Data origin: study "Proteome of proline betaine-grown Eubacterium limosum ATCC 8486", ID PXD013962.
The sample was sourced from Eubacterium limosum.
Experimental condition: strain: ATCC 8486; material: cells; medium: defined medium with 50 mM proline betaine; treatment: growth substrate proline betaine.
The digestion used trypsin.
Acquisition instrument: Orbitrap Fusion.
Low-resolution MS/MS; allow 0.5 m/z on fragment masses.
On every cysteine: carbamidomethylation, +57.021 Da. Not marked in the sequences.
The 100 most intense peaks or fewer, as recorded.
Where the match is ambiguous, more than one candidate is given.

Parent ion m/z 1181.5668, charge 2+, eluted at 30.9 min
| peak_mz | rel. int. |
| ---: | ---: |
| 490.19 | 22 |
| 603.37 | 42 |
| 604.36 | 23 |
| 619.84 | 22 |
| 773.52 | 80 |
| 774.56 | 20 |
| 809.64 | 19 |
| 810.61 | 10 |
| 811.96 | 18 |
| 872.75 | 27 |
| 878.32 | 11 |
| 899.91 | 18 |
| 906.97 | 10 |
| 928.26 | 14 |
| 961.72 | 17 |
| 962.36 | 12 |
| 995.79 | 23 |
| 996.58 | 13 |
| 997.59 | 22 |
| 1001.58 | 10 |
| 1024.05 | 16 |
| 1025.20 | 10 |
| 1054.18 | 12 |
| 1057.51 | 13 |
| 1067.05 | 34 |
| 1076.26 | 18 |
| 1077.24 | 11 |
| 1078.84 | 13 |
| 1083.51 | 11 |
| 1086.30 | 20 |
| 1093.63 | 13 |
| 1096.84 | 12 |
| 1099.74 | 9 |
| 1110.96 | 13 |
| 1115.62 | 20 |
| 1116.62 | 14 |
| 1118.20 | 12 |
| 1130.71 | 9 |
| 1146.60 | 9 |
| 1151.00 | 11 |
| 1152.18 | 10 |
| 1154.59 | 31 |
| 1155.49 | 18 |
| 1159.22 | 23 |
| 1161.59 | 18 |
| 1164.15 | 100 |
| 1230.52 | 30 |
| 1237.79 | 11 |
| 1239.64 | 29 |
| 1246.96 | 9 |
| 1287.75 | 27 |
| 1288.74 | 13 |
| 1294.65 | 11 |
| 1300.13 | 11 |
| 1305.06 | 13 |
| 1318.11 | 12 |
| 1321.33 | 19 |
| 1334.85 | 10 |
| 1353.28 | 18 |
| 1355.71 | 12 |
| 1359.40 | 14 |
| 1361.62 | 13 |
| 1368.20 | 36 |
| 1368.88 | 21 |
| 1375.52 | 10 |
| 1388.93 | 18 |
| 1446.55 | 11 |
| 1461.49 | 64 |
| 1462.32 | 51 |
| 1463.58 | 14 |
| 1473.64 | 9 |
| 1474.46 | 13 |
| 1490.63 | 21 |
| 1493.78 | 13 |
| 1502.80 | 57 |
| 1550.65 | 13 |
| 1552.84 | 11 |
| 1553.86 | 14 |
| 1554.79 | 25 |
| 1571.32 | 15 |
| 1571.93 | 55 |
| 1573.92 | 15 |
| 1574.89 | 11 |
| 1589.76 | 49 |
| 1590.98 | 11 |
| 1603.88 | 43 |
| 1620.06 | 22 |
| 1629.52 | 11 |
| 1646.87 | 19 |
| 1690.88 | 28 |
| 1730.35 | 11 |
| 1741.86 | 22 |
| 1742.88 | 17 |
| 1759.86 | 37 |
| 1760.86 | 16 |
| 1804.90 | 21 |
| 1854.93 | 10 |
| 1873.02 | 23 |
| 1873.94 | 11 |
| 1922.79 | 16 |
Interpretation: VLTDENSTNTGDNEVGIIDDLK (almost certain)
PTMs: none; Theoretical neutral mass: 2361.1183 Da; Precursor error: +0.3 ppm; Explained intensity: 33%; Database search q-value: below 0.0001
Annotated peaks: y(7) at 773.52, y(14) at 1502.80, b(15) at 1589.76, y(15) at 1603.88, y(5) at 603.37, b(17) at 1759.86, y(11) or b(12)-NH3 at 1230.52, y(16) at 1690.88, y(12) at 1287.75, b(18) at 1873.02, y(4) at 490.19, b(17)-H2O at 1741.86, y(17) at 1804.90, b(14) at 1490.63, y(7) isotope at 774.56, y(10) at 1115.62, b(16) at 1646.87, b(17) isotope at 1760.86, y(10) isotope at 1116.62, y(12) isotope at 1288.74, b(10)-H2O at 1057.51, b(13) at 1361.62, b(18) isotope at 1873.94, b(18)-H2O at 1854.93, y(9) at 1001.58, b(14)-NH3 at 1473.64